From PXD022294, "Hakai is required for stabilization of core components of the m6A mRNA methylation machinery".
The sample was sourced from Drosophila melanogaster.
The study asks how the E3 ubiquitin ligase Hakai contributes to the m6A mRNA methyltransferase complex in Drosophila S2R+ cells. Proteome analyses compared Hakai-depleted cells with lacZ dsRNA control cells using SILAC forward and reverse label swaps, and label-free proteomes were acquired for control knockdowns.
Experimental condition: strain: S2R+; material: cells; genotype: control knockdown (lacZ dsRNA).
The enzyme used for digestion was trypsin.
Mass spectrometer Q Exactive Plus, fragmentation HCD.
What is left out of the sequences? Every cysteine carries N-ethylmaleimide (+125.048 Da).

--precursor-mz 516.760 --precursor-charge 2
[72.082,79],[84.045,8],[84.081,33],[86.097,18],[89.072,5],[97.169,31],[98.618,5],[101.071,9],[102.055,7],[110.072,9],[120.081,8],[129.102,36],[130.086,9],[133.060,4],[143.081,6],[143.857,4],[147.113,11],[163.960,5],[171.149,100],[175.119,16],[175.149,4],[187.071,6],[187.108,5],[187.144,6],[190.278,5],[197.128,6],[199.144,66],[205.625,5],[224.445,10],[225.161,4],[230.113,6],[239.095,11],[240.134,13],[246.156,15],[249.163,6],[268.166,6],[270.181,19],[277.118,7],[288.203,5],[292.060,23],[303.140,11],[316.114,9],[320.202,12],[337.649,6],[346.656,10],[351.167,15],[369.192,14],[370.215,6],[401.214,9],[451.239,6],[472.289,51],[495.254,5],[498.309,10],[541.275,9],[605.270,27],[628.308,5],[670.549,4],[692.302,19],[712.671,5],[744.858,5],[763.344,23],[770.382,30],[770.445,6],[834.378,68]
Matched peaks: 175.119 (y1); 246.156 (y2); 605.270 (y5); 303.140 (y5^2+); 692.302 (y6); 346.656 (y6^2+); 763.344 (y7); 834.378 (y8); 199.144 (b2); 270.181 (b3); 541.275 (y5-CH4SO); 628.308 (y6-CH4SO); 337.649 (y6-H2O^2+); 770.382 (y8-CH4SO); 171.149 (a2); 143.081 (AA internal); 187.071 (DA internal); 230.113 (AAS internal); 72.082 (Imm-V)
Interpretation: VVAASPM(ox)DAR
Match probability: 99%
Modifications: oxidation on M7; Theoretical neutral mass: 1031.5070 Da; Share of listed intensity explained: 52%; Cleavages seen: 6 of 9; Protein: Wolframin (wfs1, Q8IMZ9); Location: 821-830; Observed mass: 1031.505 Da; Order not shown by the fragments: P6-D8